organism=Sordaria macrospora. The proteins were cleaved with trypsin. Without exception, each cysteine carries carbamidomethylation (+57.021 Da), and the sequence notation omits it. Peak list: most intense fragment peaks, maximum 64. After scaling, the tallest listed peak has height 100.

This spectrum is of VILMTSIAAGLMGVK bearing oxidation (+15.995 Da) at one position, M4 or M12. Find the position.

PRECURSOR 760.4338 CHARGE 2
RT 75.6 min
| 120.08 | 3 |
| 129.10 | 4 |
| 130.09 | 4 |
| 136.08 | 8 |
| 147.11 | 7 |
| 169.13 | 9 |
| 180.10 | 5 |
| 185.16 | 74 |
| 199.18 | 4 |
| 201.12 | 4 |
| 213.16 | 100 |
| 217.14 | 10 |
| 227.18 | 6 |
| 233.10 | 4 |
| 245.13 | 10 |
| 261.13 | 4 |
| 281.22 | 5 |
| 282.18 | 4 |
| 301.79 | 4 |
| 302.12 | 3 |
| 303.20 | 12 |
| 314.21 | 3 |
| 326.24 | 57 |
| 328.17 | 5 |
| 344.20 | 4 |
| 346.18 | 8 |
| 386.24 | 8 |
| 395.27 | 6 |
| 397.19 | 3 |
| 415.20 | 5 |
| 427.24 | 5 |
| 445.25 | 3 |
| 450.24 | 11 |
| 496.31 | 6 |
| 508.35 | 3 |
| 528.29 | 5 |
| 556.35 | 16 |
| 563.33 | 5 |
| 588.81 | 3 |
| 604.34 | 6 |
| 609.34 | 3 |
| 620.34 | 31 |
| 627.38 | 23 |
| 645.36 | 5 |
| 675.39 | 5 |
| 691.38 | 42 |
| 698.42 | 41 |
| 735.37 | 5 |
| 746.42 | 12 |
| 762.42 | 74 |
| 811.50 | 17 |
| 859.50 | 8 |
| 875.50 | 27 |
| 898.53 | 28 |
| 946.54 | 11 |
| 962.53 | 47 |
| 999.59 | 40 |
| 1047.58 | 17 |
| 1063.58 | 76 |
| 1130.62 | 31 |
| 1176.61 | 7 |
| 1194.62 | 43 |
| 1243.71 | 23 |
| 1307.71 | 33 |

M12 is the modified position, so the peptide reads VILMTSIAAGLM[Oxidation]GVK. The fragment evidence, y8 at 762.42, y10 at 962.53 and y11 at 1063.58, agrees with M12 but not with M4.

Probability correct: 0.99
Ion assignments: 129.10 -> y1-H2O; 130.09 -> y1-NH3; 147.11 -> y1; 185.16 -> a2; 199.18 -> int. IL-CO; 201.12 -> int. SI; 213.16 -> b2; 217.14 -> int. LM-CO; 227.18 -> int. IL; 233.10 -> int. MT; 245.13 -> int. LM; 261.13 -> int. LM[Oxidation]; 303.20 -> y3; 326.24 -> b3; 328.17 -> int. LMT-H2O; 346.18 -> int. LMT; 386.24 -> y4-CH4SO; 450.24 -> y4; 556.35 -> y6-CH4SO; 563.33 -> y5; 588.81 -> y12-H2O 2+; 620.34 -> y6; 627.38 -> y7-CH4SO; 645.36 -> b6; 691.38 -> y7; 698.42 -> y8-CH4SO; 762.42 -> y8; 811.50 -> y9-CH4SO; 875.50 -> y9; 898.53 -> y10-CH4SO; 962.53 -> y10; 999.59 -> y11-CH4SO; 1063.58 -> y11; 1130.62 -> y12-CH4SO; 1176.61 -> y12-H2O; 1194.62 -> y12; 1243.71 -> y13-CH4SO; 1307.71 -> y13